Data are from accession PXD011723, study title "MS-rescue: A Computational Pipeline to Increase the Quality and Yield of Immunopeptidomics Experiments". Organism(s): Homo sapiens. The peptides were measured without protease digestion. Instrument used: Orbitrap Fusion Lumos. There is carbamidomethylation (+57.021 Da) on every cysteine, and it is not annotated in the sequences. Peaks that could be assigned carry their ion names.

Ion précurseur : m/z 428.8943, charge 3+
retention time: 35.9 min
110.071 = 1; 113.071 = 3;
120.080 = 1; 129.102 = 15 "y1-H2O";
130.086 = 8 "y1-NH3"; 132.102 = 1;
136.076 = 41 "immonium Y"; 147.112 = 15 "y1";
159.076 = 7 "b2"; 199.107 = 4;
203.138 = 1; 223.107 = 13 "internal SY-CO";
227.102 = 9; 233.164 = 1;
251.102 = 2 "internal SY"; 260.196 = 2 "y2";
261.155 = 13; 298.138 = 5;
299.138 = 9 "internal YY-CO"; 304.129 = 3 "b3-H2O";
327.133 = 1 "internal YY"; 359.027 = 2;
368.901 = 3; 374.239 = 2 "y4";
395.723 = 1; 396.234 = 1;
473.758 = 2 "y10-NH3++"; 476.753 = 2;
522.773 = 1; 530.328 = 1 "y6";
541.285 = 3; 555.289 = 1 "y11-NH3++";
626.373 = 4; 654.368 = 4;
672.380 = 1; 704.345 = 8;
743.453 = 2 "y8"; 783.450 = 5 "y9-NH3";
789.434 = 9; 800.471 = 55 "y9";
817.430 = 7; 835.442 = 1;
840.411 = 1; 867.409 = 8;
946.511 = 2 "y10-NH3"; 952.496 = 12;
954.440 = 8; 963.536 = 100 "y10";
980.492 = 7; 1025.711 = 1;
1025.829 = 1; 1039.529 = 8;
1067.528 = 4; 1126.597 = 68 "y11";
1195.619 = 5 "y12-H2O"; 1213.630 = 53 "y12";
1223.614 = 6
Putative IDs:
1. ASYYGGRGVGGIK | 99%
Molecular formula: C57H89N17O17 | Calculated mass: 1283.6622 Da | Precursor mass error: -0.9 ppm | Matched intensity: 74% | Precursor neutral mass: 1283.661 Da